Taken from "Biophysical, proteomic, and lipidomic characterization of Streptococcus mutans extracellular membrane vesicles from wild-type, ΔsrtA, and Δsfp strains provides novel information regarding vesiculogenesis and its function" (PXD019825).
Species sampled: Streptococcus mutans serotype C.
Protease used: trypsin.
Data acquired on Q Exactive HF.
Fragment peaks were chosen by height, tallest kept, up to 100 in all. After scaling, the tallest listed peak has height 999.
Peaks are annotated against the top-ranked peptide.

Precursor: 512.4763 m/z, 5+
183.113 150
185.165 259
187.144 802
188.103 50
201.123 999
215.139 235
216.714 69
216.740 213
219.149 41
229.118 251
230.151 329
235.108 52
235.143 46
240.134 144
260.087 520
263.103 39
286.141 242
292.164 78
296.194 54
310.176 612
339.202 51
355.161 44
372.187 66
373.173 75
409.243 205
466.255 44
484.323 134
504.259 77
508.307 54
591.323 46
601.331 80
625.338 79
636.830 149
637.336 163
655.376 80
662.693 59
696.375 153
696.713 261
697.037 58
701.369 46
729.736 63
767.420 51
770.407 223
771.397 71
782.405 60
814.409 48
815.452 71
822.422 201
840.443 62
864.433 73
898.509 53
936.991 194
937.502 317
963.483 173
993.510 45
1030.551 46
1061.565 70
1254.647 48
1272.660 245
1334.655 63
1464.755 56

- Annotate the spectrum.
  310.176 is y(2), 409.243 is y(3), 508.307 is y(4), 655.376 is y(5), 770.407 is y(6), 898.509 is y(7), 1061.565 is y(8), 1272.660 is y(10), 636.830 is y(10)++, 822.422 is y(13)++, 936.991 is y(15)++, 662.693 is y(16)+++, 696.375 is y(17)+++, 260.087 is b(3), 373.173 is b(4), 292.164 is y(2)-H2O, 1254.647 is y(10)-H2O, 355.161 is b(4)-H2O, 286.141 is internal-GDL, 372.187 is internal-KNE, 637.336 is y(10)++ iso1, 696.713 is y(17)+++ iso1

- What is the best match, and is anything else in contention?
  SGDLVTITKNEKPNYKDFVVYK - secure, 99%

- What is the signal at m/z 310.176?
  The ion y(2) accounts for m/z 310.176: the last 2 residues (YK), charge 1+.

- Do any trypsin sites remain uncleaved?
  The peptide has 2, after K9 and K16.

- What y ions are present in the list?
  y2, y3, y4, y5, y6, y7, y8, y10, y13, y15, y16 and y17.

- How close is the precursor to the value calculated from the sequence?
  Calculated m/z: 512.4758; error: +0.9 ppm.